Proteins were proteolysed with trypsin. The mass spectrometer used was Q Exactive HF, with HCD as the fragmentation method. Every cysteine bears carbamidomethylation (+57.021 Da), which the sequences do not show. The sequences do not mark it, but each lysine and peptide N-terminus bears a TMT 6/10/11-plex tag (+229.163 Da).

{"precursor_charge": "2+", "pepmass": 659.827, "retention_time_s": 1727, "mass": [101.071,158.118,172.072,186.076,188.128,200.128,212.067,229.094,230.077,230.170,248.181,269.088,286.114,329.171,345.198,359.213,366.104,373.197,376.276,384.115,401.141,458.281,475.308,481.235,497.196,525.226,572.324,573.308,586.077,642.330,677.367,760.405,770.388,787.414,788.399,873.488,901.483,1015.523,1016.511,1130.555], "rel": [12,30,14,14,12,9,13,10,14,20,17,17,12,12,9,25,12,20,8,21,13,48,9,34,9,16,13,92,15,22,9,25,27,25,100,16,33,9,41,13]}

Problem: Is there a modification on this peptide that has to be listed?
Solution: Modifications to report: none.

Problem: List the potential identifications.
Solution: EVNSQLDNNG
Probability: 99%

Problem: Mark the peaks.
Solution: 359.213 (b(1)) | 458.281 (b(2)) | 572.324 (b(3)) | 787.414 (b(5)) | 1015.523 (b(7)) | 172.072 (y(2)-H2O) | 286.114 (y(3)-H2O) | 401.141 (y(4)-H2O) | 642.330 (b(4)-NH3) | 770.388 (b(5)-NH3) | 101.071 (imm. Q) | 230.170 (whole tag)

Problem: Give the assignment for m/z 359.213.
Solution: It is b(1) at m/z 359.213: the first residue (E), charge 1+.

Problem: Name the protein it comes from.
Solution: Murinoglobulin-1 (Mug1, P28665), residues 278 to 287; number of other genes with the same peptide: 1.